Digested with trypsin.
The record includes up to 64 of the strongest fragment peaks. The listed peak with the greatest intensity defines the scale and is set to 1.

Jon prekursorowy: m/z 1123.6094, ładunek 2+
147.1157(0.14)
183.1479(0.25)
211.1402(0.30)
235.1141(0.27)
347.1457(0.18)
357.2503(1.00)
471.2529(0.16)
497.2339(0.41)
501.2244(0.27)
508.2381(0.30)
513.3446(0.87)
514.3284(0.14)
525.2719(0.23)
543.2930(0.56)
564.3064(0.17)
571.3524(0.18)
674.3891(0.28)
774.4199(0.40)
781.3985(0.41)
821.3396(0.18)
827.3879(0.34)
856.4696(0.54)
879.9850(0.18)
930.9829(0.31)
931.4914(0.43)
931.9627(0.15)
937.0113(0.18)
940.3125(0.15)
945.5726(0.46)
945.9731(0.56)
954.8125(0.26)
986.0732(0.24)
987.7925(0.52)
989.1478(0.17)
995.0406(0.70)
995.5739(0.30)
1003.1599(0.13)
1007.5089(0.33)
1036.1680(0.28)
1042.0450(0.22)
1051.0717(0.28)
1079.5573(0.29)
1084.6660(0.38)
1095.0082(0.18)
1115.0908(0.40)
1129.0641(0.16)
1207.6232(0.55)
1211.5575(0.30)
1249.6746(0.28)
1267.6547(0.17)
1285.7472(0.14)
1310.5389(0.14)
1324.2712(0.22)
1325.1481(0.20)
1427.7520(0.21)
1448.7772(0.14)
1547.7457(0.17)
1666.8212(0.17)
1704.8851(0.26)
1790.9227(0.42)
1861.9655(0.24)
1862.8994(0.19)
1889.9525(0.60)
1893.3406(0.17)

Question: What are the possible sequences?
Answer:
#1 KEERPPPYPLPSGVGEGVPIK: 0.99

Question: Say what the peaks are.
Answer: 147.1157: y1+, 357.2503: y3+, 513.3446: y5+, 525.2719: b4-H2O+, 543.2930: b4+, 774.4199: b14++, 937.0113: b18-NH3++, 986.0732: y19-H2O++, 995.0406: y19++, 1042.0450: b20-NH3++, 1051.0717: y20-NH3++, 1115.0908: prec-NH3++, 1207.6232: b10+, 1249.6746: y13+, 1448.7772: b13+, 1790.9227: b17+, 1889.9525: b18+

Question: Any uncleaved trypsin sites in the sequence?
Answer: 1 in total, after K1.

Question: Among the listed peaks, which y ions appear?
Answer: y1, y3, y5, y13 and y19.

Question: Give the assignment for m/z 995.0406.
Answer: m/z 995.0406 is y19++: the last 19 residues (ERPPPYPLPSGVGEGVPIK), charge 2+.